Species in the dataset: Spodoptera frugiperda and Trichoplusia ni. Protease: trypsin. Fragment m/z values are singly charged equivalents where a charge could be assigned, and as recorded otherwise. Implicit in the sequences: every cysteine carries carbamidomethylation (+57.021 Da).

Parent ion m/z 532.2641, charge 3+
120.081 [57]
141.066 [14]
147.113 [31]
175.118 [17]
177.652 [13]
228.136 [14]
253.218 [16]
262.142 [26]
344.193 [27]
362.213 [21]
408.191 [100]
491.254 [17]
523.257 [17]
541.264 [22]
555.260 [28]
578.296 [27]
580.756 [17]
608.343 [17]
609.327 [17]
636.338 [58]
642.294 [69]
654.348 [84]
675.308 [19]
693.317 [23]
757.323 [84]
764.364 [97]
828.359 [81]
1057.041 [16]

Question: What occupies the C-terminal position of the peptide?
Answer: Lysine, K.

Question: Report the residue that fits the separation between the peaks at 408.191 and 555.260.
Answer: Observed 147.069, residue mass 147.068, matched to phenylalanine (F).

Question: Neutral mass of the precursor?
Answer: 1593.770 Da, obtained as 3 × (m/z − 1.00728).

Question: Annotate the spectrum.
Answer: y4 408.191 | y8-CH4SO 764.364 | b7 654.348 | y7 757.323 | y8 828.359 | y6 642.294 | b7-H2O 636.338 | immonium F 120.081 | y1 147.113 | y5 555.260 | y6-CH4SO 578.296 | y4-CH4SO 344.193 | b6 541.264 | b6-H2O 523.257 | a3 228.136

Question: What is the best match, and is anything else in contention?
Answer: GPTVADLLADSFGM(+15.99)GK
Estimated confidence: 99%

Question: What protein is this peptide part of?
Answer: LOW QUALITY PROTEIN: baculoviral IAP repeat-containing protein 6-like (LOC113492500, A0A7E5VBV7, Trichoplusia ni), residues 2190 to 2205.